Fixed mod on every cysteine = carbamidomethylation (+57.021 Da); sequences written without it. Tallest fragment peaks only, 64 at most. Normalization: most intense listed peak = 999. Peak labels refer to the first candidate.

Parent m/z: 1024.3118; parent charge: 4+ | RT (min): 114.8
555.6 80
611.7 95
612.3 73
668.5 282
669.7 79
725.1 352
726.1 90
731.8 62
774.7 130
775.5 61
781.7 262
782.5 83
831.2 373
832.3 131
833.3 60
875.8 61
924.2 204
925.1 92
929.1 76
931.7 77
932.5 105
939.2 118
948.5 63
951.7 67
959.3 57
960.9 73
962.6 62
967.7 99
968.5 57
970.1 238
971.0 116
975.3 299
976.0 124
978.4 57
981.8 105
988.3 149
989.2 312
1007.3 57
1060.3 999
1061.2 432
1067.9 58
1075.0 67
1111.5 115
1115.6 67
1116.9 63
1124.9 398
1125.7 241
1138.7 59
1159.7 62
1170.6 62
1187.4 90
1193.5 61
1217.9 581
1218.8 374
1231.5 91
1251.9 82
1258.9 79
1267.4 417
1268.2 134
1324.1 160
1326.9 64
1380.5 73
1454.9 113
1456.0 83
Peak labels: {"555.6": "b11++", "611.7": "b12++", "668.5": "b13++", "725.1": "b14++", "781.7": "b15++", "831.2": "b16++", "924.2": "b17++", "948.5": "y8", "975.3": "y17++", "1060.3": "y19++", "1111.5": "y9", "1124.9": "y20++", "1217.9": "y21++", "1267.4": "y22++", "1324.1": "y23++", "1380.5": "y24++"}
Sequence: AGHTCEAAVIVILILVWEGIPLSLADKLYSELTETLR, probable, 90%
Formula: C187H305N45O55S
Intensity explained: 48%
Protein: Methylcytosine dioxygenase TET2 (TET2, Q6N021)
Protein's organism: Homo sapiens
Observed mass: 4093.218 Da
Residues the ladder does not order: A1-V11, G19-I20, P21-L28, S30-R37

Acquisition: Proteolysis was carried out with trypsin. Peptides were fragmented with CID and the spectra were recorded on LTQ Orbitrap Elite. Low-resolution MS/MS; allow 0.5 m/z on fragment masses.